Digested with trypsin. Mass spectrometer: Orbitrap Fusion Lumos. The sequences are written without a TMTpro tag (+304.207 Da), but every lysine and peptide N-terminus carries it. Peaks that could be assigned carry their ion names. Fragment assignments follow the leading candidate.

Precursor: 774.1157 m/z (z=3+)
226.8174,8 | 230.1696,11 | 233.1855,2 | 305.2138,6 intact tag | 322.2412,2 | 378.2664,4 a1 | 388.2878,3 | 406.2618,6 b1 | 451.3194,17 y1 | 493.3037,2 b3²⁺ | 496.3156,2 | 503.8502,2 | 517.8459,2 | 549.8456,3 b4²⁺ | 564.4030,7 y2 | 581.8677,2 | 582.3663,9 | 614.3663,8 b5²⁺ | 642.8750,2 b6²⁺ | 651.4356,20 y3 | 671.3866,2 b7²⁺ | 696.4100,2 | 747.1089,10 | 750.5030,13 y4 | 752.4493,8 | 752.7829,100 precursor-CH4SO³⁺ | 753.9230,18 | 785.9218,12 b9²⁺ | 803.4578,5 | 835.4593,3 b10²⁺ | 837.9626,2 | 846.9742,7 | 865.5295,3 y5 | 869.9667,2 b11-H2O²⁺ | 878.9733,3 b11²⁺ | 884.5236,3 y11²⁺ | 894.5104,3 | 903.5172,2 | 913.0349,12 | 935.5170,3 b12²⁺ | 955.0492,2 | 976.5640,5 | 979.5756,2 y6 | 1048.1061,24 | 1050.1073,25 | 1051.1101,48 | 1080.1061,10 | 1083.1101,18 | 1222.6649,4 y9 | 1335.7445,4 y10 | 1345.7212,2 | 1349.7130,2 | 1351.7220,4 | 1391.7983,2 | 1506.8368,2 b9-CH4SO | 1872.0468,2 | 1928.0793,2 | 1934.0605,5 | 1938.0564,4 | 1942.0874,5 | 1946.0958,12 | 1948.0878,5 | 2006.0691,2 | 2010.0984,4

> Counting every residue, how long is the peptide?
It has 13 residues.

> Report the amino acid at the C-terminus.
Lysine (K)

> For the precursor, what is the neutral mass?
Subtract 1.00728 from the m/z and multiply the result by 3: 2319.325 Da.

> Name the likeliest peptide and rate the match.
TM[Oxidation]KLEGGNDVSLK - 0.99